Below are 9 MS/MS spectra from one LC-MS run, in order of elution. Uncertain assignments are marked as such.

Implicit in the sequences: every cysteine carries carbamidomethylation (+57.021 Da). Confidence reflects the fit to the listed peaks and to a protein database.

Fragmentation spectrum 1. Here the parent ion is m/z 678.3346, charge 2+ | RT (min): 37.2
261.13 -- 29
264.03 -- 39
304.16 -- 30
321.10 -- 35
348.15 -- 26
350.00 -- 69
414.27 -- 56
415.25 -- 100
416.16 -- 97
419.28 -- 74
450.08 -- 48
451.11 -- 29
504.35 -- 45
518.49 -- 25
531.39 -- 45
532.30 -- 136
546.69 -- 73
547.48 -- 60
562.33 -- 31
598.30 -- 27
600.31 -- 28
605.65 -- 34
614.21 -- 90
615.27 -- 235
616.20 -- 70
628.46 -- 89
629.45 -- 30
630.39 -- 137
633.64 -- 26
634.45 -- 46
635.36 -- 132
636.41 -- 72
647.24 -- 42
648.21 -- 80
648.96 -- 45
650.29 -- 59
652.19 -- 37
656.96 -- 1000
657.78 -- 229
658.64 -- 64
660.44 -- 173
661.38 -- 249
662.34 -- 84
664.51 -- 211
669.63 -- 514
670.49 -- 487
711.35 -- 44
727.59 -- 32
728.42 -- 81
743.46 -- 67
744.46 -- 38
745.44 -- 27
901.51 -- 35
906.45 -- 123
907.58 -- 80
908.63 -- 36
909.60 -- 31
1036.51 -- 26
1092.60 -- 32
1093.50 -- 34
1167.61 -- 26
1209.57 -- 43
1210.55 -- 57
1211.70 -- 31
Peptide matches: {"(carb)-GYGEYKPVASNK": "highly likely, 85%"}
Explained peaks:
  669.63 parent-H2O²⁺
  615.27 y6
  906.45 y8
  628.46 y11²⁺
  907.58 y8 13C
  419.28 y4
  616.20 y6 13C
  743.46 y7
  450.08 b4
  1209.57 b11
  264.03 b2
  744.46 y7 13C
  321.10 b3
  1092.60 y10
  261.13 y2
  598.30 y6-NH3
  348.15 y3

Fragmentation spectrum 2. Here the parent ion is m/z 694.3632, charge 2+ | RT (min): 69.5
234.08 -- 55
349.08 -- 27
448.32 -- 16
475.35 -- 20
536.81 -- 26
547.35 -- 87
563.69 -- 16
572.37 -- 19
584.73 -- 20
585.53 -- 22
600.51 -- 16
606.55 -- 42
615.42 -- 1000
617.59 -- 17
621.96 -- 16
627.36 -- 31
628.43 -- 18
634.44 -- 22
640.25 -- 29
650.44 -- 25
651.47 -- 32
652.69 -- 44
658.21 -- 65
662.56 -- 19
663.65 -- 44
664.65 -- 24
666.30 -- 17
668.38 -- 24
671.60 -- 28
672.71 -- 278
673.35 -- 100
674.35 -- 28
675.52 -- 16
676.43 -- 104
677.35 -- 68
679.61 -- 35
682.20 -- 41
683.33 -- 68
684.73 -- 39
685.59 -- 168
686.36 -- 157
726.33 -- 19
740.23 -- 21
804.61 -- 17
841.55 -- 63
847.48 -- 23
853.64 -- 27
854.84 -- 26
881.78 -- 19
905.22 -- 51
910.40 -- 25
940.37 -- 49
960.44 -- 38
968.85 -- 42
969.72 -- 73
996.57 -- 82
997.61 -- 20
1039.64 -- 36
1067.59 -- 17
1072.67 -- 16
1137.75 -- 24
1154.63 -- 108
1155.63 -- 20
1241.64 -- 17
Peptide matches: {"(carb)-DIRAQVDVVDSK": "highly likely, 85%"}
Explained peaks:
  615.42 y11²⁺
  685.59 parent-H2O²⁺
  1154.63 b10
  547.35 y5
  841.55 b7
  234.08 y2
  940.37 b8
  960.44 y9
  1039.64 b9
  627.36 b5
  349.08 y3
  1155.63 b10 13C
  1241.64 b11
  448.32 y4

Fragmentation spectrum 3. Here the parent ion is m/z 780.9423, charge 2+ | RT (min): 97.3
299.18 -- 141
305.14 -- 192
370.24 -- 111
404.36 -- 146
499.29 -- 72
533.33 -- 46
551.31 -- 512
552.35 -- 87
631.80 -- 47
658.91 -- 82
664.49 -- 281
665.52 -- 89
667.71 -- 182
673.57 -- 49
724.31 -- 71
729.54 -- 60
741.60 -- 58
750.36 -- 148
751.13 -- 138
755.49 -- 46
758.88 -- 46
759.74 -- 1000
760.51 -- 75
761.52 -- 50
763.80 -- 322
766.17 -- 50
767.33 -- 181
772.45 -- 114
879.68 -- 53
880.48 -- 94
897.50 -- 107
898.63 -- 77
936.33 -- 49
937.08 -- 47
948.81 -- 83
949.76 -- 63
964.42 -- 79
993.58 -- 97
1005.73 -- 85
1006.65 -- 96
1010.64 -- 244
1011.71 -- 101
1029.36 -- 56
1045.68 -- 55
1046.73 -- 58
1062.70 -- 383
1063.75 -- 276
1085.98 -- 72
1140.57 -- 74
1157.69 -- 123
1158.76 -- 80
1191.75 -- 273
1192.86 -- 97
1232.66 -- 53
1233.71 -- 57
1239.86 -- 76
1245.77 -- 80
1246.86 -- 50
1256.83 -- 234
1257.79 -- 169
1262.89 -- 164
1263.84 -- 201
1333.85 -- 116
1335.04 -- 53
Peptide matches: {"NLAAEGGK(carb)ILFVGTK": "highly likely, 90%"}
Explained peaks:
  551.31 y5
  1062.70 y10
  664.49 y6
  1063.75 y10 13C
  1191.75 y11
  1010.64 b10
  1256.83 b12
  305.14 y3
  667.71 y13²⁺
  1257.79 b12 13C
  1262.89 y12
  404.36 y4
  299.18 b3
  1157.69 b11
  1333.85 y13
  370.24 b4
  897.50 b9
  1011.71 b10 13C
  993.58 b10-NH3
  1192.86 y11 13C
  880.48 b9-NH3
  665.52 y6 13C
  552.35 y5 13C
  1005.73 y9
  1158.76 b11 13C
  1245.77 y12-NH3
  898.63 b9 13C
  1239.86 b12-NH3
  1140.57 b11-NH3
  499.29 b5
  1045.68 y10-NH3
  879.68 b9-H2O
  1335.04 y13 13C
  1246.86 y12-NH3 13C
  533.33 y5-H2O

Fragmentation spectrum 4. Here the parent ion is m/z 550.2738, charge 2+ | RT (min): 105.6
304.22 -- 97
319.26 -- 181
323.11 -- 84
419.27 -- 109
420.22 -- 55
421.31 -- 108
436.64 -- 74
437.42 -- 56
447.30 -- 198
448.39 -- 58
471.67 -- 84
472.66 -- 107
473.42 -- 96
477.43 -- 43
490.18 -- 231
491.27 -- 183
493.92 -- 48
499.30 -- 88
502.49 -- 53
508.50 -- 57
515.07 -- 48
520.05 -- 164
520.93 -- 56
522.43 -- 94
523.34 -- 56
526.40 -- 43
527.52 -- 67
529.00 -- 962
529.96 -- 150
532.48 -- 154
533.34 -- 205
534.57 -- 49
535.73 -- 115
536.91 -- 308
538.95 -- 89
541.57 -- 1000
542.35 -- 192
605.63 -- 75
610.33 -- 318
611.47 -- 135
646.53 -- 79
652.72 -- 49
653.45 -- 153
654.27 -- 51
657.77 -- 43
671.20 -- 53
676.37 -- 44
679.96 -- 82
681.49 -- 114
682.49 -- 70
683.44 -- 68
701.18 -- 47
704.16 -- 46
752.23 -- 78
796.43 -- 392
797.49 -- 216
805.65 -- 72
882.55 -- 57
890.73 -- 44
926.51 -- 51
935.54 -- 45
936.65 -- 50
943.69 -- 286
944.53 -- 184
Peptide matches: {"(carb)-LFDAYQTAK": "highly likely, 85%"}
Explained peaks:
  541.57 parent-H2O²⁺
  796.43 y7
  610.33 y5
  490.18 b4
  797.49 y7 13C
  447.30 y4
  319.26 y3
  653.45 b5
  611.47 y5 13C
  681.49 y6
  419.27 b3
  304.22 b2
  448.39 y4 13C
  882.55 b7
  926.51 y8-NH3
  654.27 b5 13C
  935.54 b8-H2O

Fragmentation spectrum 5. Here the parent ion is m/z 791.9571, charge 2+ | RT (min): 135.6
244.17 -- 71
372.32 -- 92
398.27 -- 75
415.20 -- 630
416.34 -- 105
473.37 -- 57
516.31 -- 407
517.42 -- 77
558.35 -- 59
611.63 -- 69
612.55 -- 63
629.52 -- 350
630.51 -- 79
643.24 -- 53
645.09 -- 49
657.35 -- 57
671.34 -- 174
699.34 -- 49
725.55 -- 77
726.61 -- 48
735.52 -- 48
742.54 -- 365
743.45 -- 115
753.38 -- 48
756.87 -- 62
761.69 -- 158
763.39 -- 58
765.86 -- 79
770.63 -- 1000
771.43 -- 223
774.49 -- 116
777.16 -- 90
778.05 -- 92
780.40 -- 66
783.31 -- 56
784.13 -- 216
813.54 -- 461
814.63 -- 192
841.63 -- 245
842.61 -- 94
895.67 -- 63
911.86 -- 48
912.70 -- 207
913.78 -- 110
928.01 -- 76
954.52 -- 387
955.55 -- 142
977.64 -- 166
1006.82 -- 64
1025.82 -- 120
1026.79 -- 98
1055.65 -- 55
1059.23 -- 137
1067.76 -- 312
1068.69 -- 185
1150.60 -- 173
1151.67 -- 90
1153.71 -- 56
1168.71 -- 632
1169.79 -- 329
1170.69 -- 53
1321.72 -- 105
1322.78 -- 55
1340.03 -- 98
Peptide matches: {"LDEEALVAILTK(carb)PK": "highly likely, 90%"}
Explained peaks:
  770.63 b7
  1168.71 b11
  415.20 y3
  813.54 y7
  516.31 y4
  954.52 b9
  742.54 y6
  629.52 y5
  1169.79 b11 13C
  1067.76 b10
  841.63 b8
  912.70 y8
  814.63 y7 13C
  1068.69 b10 13C
  671.34 b6
  1150.60 b11-H2O
  955.55 b9 13C
  1025.82 y9
  743.45 y6 13C
  913.78 y8 13C
  416.34 y3 13C
  1321.72 b12-H2O
  1340.03 b12
  1026.79 y9 13C
  842.61 b8 13C
  1151.67 b11-H2O 13C
  630.51 y5 13C
  725.55 y6-NH3
  517.42 y4 13C
  244.17 y2
  895.67 y8-NH3
  558.35 b5
  643.24 a6
  735.52 y13²⁺

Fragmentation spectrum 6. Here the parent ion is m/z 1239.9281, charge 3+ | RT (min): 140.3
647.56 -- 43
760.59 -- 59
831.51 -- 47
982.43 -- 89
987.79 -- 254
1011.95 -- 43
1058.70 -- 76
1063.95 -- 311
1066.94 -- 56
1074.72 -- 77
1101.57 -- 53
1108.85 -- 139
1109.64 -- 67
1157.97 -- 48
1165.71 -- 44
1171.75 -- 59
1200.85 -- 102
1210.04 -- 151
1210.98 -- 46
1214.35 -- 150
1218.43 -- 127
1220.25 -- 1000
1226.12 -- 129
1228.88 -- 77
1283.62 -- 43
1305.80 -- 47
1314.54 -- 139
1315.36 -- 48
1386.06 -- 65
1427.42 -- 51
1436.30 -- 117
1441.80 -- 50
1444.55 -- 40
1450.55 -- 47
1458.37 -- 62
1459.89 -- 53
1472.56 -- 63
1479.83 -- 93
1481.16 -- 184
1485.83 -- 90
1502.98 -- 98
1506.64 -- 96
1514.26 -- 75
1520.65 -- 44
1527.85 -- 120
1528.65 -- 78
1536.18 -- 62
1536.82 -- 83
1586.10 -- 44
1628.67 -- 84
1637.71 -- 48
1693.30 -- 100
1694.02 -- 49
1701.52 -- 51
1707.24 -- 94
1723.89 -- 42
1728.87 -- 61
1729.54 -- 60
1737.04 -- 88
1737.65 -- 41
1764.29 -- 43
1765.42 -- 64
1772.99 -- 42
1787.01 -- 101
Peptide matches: {"(carb)-QGVSDLDGRTVESDVEALMNVNRDNEALNSEAVK": "less likely, 30%"}
Explained peaks:
  1063.95 y29³⁺
  987.79 y27³⁺
  1481.16 y27²⁺
  1210.04 y22²⁺
  1108.85 y20²⁺
  1314.54 y24-H2O²⁺ or b24-NH3²⁺
  1200.85 y22-H2O²⁺
  1479.83 b27²⁺
  1737.04 b32²⁺
  1074.72 y10
  1536.18 b28²⁺
  760.59 y7
  1459.89 y13
  1701.52 b31²⁺
  1441.80 y13-H2O
  831.51 y8
  1283.62 b12-NH3

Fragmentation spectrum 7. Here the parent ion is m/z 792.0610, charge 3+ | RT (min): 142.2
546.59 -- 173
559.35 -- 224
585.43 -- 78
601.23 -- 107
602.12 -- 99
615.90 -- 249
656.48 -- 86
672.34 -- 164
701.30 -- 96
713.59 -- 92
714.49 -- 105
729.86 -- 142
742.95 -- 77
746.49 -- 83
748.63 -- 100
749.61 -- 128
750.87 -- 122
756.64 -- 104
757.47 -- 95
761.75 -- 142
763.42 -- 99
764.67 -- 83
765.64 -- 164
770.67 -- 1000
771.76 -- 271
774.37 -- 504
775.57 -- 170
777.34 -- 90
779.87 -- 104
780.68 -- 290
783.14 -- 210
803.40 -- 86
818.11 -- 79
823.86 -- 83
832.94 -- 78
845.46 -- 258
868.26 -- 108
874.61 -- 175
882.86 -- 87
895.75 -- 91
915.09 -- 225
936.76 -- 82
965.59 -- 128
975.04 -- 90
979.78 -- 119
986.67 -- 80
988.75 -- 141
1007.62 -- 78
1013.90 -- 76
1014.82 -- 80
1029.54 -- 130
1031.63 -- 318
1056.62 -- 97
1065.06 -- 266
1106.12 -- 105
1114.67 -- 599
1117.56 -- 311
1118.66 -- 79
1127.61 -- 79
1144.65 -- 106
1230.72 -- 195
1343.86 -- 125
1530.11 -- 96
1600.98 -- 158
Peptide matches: {"(carb)-TMEERLANEILDAANNTGAAVK": "highly likely, 85%"}
Explained peaks:
  1114.67 b21²⁺
  774.37 y8
  1031.63 y11
  1117.56 b9
  1065.06 b20²⁺
  845.46 y9
  615.90 b10²⁺
  915.09 b16²⁺
  559.35 b9²⁺
  1230.72 b10
  874.61 b7
  546.59 y6
  765.64 b13²⁺
  672.34 b5-H2O or b11²⁺
  1600.98 b14
  729.86 b12²⁺
  988.75 b8
  1029.54 b19²⁺
  965.59 b17²⁺
  1343.86 b11
  750.87 y15²⁺
  1144.65 y12
  756.64 b13-H2O²⁺ or y8-H2O
  803.40 b6
  1127.61 y12-NH3
  1118.66 b9 13C

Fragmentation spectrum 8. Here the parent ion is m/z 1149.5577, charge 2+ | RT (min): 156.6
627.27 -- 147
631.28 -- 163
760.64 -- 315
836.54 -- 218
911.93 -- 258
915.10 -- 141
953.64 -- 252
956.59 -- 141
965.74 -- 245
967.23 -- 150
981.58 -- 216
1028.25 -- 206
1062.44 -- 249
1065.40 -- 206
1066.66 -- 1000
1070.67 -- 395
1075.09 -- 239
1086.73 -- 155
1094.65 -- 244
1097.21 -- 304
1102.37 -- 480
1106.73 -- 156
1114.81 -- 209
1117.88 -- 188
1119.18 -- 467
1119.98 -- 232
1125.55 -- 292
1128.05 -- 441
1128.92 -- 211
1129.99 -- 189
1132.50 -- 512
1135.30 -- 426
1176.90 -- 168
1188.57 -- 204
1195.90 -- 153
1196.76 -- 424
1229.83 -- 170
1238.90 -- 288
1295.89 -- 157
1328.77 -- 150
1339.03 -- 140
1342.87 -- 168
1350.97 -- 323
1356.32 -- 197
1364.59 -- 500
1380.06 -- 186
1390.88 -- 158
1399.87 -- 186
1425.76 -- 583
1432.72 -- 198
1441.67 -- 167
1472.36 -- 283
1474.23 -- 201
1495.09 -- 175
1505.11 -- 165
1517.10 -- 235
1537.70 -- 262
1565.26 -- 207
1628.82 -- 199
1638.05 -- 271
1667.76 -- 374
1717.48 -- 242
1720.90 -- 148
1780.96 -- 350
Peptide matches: {"(carb)-EQYYSEIIDQIIELGQADK": "about even, 40%"}
Explained peaks:
  1425.76 b11
  1667.76 b13
  1780.96 b14
  760.64 y7
  836.54 y15²⁺
  1114.81 y10
  1229.83 y11
  1342.87 y12
  631.28 y6
  627.27 b4
  956.59 b7

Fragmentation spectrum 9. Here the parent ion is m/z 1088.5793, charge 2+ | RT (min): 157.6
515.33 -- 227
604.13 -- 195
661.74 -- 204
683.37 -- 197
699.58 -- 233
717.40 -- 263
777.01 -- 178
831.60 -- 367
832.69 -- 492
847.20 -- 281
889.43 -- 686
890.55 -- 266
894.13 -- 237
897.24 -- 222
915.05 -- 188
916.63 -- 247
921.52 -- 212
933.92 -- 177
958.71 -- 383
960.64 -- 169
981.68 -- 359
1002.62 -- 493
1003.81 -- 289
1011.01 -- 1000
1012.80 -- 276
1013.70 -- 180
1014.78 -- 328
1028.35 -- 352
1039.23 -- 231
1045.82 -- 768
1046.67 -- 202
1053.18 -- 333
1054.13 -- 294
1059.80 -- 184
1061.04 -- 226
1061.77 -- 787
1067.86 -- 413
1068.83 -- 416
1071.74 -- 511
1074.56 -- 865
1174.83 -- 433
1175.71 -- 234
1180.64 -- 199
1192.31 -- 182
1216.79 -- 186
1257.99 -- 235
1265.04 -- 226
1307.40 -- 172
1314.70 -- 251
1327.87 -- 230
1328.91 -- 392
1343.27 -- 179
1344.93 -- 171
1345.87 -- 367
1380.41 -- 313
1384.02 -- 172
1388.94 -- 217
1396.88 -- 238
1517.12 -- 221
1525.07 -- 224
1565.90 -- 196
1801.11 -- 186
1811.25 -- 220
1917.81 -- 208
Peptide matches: unidentified

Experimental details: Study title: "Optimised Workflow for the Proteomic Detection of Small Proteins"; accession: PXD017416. Taxonomy: Bacillus subtilis subsp. subtilis str. 168. Enzyme used for proteolysis: trypsin. Fragmentation technique: CID. Fragments were measured at unit resolution, so match them within 0.5 m/z.